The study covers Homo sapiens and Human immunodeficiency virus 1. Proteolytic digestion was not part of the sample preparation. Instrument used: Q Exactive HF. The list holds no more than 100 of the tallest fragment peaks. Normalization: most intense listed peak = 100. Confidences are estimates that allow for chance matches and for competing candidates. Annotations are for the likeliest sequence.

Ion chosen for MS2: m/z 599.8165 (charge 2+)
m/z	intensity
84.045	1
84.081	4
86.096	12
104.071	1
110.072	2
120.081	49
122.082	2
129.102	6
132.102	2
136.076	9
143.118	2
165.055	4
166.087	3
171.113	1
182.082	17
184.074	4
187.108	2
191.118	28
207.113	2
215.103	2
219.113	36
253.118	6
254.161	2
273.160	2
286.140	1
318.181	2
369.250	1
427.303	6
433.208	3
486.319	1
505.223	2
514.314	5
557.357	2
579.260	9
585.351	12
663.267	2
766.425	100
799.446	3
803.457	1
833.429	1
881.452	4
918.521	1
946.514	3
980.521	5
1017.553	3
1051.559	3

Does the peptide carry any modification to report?
No, nothing to report.

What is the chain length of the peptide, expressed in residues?
10 residues in total.

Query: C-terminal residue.
Tyrosine (Y)

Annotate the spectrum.
86.096: Imm-L/I | 120.081: Imm-F | 136.076: Imm-Y | 143.118: int AV-CO | 171.113: int AV | 182.082: y1 | 187.108: int VD-CO | 191.118: a2 | 215.103: int VD | 219.113: b2 | 253.118: y2 | 254.161: int PR | 286.140: int AVD | 318.181: b3 | 433.208: b4 | 514.314: int PRFL | 585.351: int PRFLA | 766.425: y6 | 833.429: b7 | 881.452: y7 | 918.521: a8 | 946.514: b8 | 980.521: y8 | 1017.553: b9 | 1051.559: y9

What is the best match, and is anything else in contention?
FAVDPRFLAY
Confidence in the match: near certain

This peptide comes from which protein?
Chromodomain-helicase-DNA-binding protein 8 (CHD8, Q9HCK8, Homo sapiens), residues 2347 to 2356.

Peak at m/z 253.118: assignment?
It is y2 at m/z 253.118: the last 2 residues (AY), charge 1+.

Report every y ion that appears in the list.
y1, y2, y6, y7, y8 and y9.

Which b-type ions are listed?
b2, b3, b4, b7, b8 and b9.